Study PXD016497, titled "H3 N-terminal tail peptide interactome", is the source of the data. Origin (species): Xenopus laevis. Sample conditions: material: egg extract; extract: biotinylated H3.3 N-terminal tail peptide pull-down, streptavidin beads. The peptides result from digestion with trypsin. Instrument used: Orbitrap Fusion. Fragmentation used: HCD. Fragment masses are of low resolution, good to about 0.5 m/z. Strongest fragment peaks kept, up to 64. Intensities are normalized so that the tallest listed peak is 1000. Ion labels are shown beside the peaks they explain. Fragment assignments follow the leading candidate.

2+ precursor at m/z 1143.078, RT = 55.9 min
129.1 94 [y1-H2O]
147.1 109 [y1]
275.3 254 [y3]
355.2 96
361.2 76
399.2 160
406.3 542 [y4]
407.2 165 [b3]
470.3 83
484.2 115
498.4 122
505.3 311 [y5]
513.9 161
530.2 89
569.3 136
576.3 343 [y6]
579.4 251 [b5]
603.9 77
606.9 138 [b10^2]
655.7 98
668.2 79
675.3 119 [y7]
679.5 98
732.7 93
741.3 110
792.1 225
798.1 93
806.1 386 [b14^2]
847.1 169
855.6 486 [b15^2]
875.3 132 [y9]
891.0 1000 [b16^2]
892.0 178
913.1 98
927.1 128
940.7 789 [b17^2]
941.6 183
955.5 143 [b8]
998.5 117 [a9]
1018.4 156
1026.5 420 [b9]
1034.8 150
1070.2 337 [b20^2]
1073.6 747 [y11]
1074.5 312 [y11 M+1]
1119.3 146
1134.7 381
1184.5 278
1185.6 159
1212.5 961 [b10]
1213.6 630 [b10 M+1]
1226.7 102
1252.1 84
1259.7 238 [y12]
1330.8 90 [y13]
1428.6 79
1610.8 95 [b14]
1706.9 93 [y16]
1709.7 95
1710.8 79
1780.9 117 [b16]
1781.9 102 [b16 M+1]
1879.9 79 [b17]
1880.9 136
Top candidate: HLRGDVNYAWPTAEVAVMGAK, probability 0.99
Chemical formula: C102H157N29O29S
Share of listed intensity explained: 68%
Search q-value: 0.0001
Residues the ladder does not order: H1-R3, G4-D5, V6-Y8, P11-T12, A13-E14, G19-A20